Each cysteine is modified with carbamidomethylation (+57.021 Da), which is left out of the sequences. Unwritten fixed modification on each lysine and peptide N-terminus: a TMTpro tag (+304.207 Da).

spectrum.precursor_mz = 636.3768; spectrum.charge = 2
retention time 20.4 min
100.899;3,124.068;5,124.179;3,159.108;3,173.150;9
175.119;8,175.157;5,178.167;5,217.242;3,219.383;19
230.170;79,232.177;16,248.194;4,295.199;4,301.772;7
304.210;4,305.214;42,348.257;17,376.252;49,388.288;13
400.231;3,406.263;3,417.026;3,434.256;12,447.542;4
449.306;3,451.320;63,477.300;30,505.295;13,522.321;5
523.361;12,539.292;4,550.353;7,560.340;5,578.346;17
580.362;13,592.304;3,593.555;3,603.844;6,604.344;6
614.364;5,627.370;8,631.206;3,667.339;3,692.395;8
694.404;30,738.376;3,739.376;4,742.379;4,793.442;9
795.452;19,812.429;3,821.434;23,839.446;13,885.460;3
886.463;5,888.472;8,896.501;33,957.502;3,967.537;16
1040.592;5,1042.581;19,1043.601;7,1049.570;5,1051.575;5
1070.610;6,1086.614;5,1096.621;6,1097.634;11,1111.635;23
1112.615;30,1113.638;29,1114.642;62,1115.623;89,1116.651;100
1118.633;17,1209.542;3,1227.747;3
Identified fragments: y1 = 451.320 | y2 = 580.362 | y4 = 694.404 | y5 = 795.452 | y6 = 896.501 | b1 = 376.252 | b2 = 477.300 | b3 = 578.346 | b5 = 692.395 | b6 = 821.434 | b3-H2O = 560.340 | a1 = 348.257 | a2 = 449.306 | a3 = 550.353 | a6 = 793.442 | prec-H2O 2+ = 627.370 | intact tag = 305.214
Top hit: ATTGGEK
Probability: 98%
Modified residues: only the fixed ones; Calculated mass: 1270.7378 Da; Precursor mass error: +1.0 ppm; Explained intensity: 33%; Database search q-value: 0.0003

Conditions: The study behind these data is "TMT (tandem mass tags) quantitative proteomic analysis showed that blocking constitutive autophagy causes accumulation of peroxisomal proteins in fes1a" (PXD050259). The biological source of the sample is Arabidopsis thaliana. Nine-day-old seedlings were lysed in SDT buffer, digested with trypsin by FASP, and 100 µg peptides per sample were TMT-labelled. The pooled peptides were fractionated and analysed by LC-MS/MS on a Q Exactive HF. The enzyme used for digestion was trypsin. Mass spectrometer Q Exactive HF, fragmentation HCD.